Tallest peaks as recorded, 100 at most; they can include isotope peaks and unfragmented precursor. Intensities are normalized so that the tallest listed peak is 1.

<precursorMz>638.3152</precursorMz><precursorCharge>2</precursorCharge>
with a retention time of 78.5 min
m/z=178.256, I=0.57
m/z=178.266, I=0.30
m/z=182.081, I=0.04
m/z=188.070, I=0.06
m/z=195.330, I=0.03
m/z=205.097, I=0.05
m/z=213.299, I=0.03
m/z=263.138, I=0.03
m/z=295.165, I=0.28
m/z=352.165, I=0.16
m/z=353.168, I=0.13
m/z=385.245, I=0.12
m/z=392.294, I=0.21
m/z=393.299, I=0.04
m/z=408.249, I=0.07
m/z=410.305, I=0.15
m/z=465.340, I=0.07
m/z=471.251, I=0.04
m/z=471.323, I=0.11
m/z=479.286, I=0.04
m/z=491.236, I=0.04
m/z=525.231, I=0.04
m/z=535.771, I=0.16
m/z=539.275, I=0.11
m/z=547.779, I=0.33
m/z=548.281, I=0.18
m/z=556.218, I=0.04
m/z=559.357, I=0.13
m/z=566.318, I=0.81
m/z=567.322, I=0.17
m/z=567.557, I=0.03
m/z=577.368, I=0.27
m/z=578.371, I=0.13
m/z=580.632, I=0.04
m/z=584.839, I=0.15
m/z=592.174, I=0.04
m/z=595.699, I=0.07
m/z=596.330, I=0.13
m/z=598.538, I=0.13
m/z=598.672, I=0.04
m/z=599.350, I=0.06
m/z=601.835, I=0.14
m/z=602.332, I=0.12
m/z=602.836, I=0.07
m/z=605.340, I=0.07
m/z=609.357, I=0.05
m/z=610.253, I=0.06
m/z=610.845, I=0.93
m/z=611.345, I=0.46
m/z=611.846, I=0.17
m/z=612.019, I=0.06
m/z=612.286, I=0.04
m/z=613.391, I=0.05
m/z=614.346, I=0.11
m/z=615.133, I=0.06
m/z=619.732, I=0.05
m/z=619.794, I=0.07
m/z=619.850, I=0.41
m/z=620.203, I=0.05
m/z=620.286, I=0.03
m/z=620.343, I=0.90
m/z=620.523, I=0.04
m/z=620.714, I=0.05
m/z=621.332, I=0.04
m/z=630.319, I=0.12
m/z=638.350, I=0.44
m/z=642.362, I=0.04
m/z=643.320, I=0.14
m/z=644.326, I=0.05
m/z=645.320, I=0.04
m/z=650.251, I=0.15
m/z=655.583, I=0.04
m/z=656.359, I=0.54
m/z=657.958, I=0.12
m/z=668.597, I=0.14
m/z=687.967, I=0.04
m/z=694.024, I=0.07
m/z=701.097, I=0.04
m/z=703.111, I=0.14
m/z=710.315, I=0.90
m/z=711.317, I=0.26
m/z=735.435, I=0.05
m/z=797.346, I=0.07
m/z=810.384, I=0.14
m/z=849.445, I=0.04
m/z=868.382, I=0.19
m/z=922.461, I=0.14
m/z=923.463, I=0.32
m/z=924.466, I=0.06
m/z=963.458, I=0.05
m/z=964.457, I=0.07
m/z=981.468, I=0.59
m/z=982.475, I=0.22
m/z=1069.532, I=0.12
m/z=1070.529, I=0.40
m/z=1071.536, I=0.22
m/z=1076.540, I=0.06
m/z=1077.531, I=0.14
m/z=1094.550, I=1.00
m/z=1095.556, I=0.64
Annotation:
| m/z | ion |
|---|---|
| 182.081 | y1+ |
| 295.165 | y2+ |
| 408.249 | y3+ |
| 479.286 | y4+ |
| 566.318 | y5+ |
| 263.138 | b2+ |
| 525.231 | b4+ |
| 710.315 | b6+ |
| 797.346 | b7+ |
| 868.382 | b8+ |
| 981.468 | b9+ |
| 1094.550 | b10+ |
| 963.458 | b9-H2O+ |
| 1076.540 | b10-H2O+ |
| 1077.531 | b10-NH3+ |
| 385.245 | internal-SALL |
| 567.322 | y5+ isotope |
| 711.317 | b6+ isotope |
| 982.475 | b9+ isotope |
| 1095.556 | b10+ isotope |
Sequence: VYFDGQSALLY 0.99
Modifications: none
Molecular formula: C61H86N12O18
Theoretical neutral mass: 1274.6183 Da
Share of listed intensity explained: 33%
Bonds covered: 7 of 10
Residues the ladder does not order: V1-Y2, F3-D4, G5-Q6

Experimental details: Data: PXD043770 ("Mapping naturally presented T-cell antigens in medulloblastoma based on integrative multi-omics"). Source species: Homo sapiens. Recorded for this sample: material: brain tumor tissue; clinical group: medulloblastoma; extract: HLA class I immunoprecipitation (W6/32). No protease was added before measurement. Setup: Orbitrap Fusion Lumos, CID.